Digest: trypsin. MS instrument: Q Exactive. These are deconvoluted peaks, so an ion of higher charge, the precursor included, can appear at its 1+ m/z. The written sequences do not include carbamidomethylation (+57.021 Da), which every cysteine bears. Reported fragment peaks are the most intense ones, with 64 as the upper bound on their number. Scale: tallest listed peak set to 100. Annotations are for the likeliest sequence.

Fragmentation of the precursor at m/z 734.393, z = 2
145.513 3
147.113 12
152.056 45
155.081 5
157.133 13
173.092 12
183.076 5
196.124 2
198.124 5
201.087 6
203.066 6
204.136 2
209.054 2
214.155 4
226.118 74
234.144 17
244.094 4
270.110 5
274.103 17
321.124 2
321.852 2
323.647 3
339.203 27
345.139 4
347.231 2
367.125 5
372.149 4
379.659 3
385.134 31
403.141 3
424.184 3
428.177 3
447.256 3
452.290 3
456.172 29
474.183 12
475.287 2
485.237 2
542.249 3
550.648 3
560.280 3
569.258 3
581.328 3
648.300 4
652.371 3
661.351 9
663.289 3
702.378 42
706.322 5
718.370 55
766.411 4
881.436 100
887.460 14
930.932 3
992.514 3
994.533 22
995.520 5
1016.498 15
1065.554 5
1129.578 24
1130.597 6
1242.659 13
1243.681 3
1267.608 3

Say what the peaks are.
mz,ion
147.113,y1
198.124,a2
226.118,b2
234.144,y2
339.203,b3
447.256,y4
452.290,b4
581.328,b5
652.371,b6
702.378,y7
766.411,b7
887.460,y9
1016.498,y10
1129.578,y11
1242.659,y12

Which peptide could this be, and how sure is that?
PQILEANPGTNVSK
P(correct): 99%

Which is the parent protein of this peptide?
Protein let-418 (let-418, G5EBZ4), residues 118 to 131.

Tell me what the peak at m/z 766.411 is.
You are looking at b7 at m/z 766.411, which corresponds to the first 7 residues (PQILEAN), charge 1+.

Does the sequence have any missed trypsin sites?
It has none.